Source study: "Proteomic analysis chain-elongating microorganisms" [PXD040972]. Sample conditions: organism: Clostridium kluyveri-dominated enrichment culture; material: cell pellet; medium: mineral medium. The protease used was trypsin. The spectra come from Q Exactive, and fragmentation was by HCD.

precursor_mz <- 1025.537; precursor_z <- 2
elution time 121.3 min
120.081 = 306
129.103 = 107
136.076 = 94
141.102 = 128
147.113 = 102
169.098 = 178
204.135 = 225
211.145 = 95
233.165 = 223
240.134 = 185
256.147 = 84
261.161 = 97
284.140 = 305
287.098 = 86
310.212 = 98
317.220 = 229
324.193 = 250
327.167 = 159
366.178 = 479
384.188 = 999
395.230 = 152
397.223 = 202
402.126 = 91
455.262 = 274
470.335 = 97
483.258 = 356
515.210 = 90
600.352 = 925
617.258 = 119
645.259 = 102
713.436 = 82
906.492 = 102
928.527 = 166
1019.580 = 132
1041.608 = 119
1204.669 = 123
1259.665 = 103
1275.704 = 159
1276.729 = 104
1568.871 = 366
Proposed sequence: FLDDGNIAYISQLPWIGK (99%)
Theoretical neutral mass: 2049.0571 Da | Share of listed intensity explained: 41% | Stretches of unproven order: F1-L2, D3-I7, S11-Q12, P14-W15
Labelled peaks: 120.081: Imm-F, 129.103: y1-H2O+, 136.076: Imm-Y, 147.113: y1+, 204.135: y2+, 233.165: a2+, 261.161: b2+, 287.098: DGN internal, 317.220: y3+, 397.223: LPW internal, 402.126: DDGN internal, 600.352: y5+, 645.259: b6-NH3+, 713.436: y6+, 928.527: y8+, 1041.608: y9+, 1204.669: y10+, 1275.704: y11+